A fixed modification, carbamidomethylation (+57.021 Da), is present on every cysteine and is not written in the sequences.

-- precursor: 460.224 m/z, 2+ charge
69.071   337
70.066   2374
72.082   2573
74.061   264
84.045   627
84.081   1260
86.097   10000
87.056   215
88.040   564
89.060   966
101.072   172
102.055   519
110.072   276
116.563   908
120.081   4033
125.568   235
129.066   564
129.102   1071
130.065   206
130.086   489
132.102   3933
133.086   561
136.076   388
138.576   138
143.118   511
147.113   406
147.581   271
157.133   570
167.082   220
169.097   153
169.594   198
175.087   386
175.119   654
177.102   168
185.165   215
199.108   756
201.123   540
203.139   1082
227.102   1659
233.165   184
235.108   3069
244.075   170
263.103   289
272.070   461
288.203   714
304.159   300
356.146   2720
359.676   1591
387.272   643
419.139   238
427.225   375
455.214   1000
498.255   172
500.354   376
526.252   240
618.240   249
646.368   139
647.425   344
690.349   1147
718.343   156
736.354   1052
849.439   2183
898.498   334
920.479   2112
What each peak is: none made
Leading candidate: no reliable match
Measured neutral mass: 918.433 Da

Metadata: Organism of origin: Mus musculus. The study asks how deficiency of insulin-degrading enzyme (IDE) affects protein homeostasis and the unfolded protein response in pancreatic beta cells. Islets from three IDE knockout and three wild-type non-obese diabetic (NOD) mice were compared by label-free proteomics, each sample injected three times. Sample conditions: strain: NOD; material: pancreatic islets. Proteolytic enzyme: trypsin. The data come from timsTOF. Processing: isotope clusters collapsed and converted to charge 1; other peaks left as measured.